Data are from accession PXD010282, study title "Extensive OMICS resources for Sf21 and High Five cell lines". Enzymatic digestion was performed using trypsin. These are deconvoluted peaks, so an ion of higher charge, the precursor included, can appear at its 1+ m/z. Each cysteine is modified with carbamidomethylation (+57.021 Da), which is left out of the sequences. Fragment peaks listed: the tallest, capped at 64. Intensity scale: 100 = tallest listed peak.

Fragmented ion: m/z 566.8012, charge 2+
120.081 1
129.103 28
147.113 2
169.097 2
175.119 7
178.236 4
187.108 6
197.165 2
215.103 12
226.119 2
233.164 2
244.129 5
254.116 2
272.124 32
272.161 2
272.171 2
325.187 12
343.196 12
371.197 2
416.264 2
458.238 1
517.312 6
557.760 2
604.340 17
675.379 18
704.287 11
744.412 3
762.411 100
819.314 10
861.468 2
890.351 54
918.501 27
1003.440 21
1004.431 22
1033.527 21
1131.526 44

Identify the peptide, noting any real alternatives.
1. VDGVSASTAGLR (confidence 0.99)

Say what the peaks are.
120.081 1 unassigned
129.103 28 unassigned
147.113 2 unassigned
169.097 2 unassigned
175.119 7 y1
178.236 4 unassigned
187.108 6 a2
197.165 2 unassigned
215.103 12 b2
226.119 2 unassigned
233.164 2 unassigned
244.129 5 a3
254.116 2 b3-H2O
272.124 32 b3
272.161 2 unassigned
272.171 2 unassigned
325.187 12 unassigned
343.196 12 a4
371.197 2 b4
416.264 2 y4
458.238 1 unassigned
517.312 6 y5
557.760 2 unassigned
604.340 17 y6
675.379 18 y7
704.287 11 unassigned
744.412 3 unassigned
762.411 100 y8
819.314 10 unassigned
861.468 2 y9
890.351 54 unassigned
918.501 27 y10
1003.440 21 unassigned
1004.431 22 unassigned
1033.527 21 y11
1131.526 44 unassigned

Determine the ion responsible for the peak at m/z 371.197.
Peak at m/z 371.197, assigned b4: the first 4 residues (VDGV), charge 1+.